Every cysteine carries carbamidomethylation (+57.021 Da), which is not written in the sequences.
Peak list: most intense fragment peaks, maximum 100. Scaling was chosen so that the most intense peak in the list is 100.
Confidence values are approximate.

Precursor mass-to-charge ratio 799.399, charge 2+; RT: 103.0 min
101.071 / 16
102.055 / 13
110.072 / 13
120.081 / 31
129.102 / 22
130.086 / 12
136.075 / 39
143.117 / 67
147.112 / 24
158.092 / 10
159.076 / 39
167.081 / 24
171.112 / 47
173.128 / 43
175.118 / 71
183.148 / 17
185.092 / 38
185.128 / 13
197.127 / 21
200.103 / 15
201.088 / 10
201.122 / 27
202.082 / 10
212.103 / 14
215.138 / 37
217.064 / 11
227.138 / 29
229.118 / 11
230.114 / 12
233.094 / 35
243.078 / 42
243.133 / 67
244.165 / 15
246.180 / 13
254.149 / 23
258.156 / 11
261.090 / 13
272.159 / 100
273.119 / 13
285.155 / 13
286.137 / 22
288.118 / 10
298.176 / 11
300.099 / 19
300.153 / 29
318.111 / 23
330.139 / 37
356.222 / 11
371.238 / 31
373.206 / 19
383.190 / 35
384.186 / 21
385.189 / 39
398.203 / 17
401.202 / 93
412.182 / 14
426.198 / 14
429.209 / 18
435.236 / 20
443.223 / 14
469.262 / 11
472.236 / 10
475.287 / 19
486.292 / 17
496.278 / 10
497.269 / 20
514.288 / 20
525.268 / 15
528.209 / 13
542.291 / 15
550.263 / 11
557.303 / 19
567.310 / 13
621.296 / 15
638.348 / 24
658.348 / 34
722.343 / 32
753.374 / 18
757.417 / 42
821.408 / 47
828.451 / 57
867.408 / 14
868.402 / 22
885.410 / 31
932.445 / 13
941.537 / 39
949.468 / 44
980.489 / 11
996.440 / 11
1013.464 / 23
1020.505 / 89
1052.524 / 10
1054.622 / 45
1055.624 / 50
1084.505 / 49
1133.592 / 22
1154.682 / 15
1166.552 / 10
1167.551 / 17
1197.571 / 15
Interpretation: TGLEIAQYTADIM(ox)R (0.99)
Modified residues: oxidation on M13
Explained intensity: 42%
Bonds covered: 11 of 13
Fragment assignments:
175.118 y1
435.236 y3
550.263 y4
621.296 y5
722.343 y6
885.410 y7
1013.464 y8
1084.505 y9
1197.571 y10
159.076 b2
272.159 b3
401.202 b4
514.288 b5
158.092 y1-NH3
258.156 y2-CH4SO
371.238 y3-CH4SO
557.303 y5-CH4SO
658.348 y6-CH4SO
821.408 y7-CH4SO
867.408 y7-H2O
949.468 y8-CH4SO
996.440 y8-NH3
1020.505 y9-CH4SO
1133.592 y10-CH4SO
254.149 b3-H2O
383.190 b4-H2O
496.278 b5-H2O
567.310 b6-H2O
244.165 a3
373.206 a4
486.292 a5
288.118 TAD internal
300.153 GLE internal
101.071 imm. Q
102.055 imm. E
136.075 imm. Y

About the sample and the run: Proteolysis: trypsin. The measurements used Q Exactive as the mass spectrometer and HCD for fragmentation.